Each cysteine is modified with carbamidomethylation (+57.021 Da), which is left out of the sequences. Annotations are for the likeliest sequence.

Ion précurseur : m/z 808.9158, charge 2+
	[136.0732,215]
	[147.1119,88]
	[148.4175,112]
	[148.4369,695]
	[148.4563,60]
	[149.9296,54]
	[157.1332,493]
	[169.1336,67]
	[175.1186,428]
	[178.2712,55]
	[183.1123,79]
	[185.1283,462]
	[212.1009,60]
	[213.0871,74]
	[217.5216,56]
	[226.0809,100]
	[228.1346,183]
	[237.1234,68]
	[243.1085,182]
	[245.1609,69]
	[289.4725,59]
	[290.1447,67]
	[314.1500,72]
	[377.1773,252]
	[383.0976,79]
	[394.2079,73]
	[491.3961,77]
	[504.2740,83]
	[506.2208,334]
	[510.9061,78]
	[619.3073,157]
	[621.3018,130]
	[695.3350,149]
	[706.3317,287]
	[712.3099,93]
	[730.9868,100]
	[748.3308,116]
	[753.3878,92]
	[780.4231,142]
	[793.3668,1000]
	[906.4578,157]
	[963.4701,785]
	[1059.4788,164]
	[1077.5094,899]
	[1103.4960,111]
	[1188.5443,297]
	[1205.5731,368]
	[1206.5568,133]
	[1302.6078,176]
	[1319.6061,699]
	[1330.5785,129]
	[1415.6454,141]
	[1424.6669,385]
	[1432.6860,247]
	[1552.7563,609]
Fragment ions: [(175.1186, "y1+ +R"), (290.1447, "y2+ +D"), (377.1773, "y3+ +S"), (506.2208, "y4+ +E"), (619.3073, "y5+ +I"), (706.3317, "y6+ +S"), (793.3668, "y7+ +S"), (906.4578, "y8+ +L"), (963.4701, "y9+ +G"), (1077.5094, "y10+ +N"), (1205.5731, "y11+ +Q"), (1319.6061, "y12+ +N"), (1432.6860, "y13+ +L"), (185.1283, "b2+ +AI"), (1188.5443, "y11-NH3+"), (1302.6078, "y12-NH3+"), (157.1332, "a2+"), (228.1346, "int. LN"), (243.1085, "int. NQ")]
Matches:
* AILNQNGLSSIESDR, 99%
Molecular formula: C66H113N21O26 | Explained intensity: 61% | Cleavages seen: 13 of 14 | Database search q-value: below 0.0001 | From protein: EDR1/CTR1/ARMC3-like peptidase-like domain-containing protein (g.10451, A0A1B6FTZ8) | Residues the ladder does not order: A1-I2

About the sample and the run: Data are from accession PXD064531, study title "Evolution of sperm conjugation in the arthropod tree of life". Conditions of this sample: organism: Cuerna striata; material: spermatostyles (pooled from several males); extract: SDS-PAGE gel slice, in-gel tryptic digest; fraction: gel slice 2. enzyme=trypsin. Instrument: Orbitrap Fusion Lumos.